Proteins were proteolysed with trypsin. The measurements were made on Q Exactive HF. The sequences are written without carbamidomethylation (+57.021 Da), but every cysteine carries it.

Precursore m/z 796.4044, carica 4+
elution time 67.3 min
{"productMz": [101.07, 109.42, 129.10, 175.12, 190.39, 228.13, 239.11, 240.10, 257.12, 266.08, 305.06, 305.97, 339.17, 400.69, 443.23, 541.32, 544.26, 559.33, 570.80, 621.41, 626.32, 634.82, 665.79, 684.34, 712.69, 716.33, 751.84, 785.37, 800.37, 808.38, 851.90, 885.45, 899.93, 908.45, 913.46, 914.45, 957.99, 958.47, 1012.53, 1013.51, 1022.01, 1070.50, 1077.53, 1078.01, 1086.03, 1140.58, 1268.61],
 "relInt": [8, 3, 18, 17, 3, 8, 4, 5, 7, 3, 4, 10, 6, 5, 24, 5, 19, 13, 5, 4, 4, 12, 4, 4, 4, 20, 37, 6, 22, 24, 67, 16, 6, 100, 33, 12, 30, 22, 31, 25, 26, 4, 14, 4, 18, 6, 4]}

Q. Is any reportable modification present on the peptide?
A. No modifications to list.

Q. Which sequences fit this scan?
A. KPSETQELVQQVLSLATQDSDNPDLRDR
Match probability: 0.99

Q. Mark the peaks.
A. 101.07 (immonium Q), 175.12 (y1), 228.13 (internal VQ), 257.12 (internal QQ), 400.69 (b7 2+), 443.23 (y7 2+), 541.32 (y4-H2O), 544.26 (y9 2+), 559.33 (y4), 570.80 (b10 2+), 626.32 (b11-NH3 2+), 634.82 (b11 2+), 665.79 (y11 2+), 716.33 (y12 2+), 751.84 (y13 2+), 800.37 (b7), 808.38 (y14 2+), 851.90 (y15 2+), 885.45 (y7), 899.93 (y16-NH3 2+), 908.45 (y16 2+), 913.46 (b8), 914.45 (y24 3+), 957.99 (y17 2+), 1012.53 (b9), 1013.51 (y18-NH3 2+), 1022.01 (y18 2+), 1077.53 (y19-NH3 2+), 1086.03 (y19 2+), 1140.58 (b10)

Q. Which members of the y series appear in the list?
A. y1, y4, y7, y9, y11, y12, y13, y14, y15, y16, y17, y18, y19 and y24.

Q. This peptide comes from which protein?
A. AP-2 complex subunit beta (AP2B1, P63010), residues 495 to 522.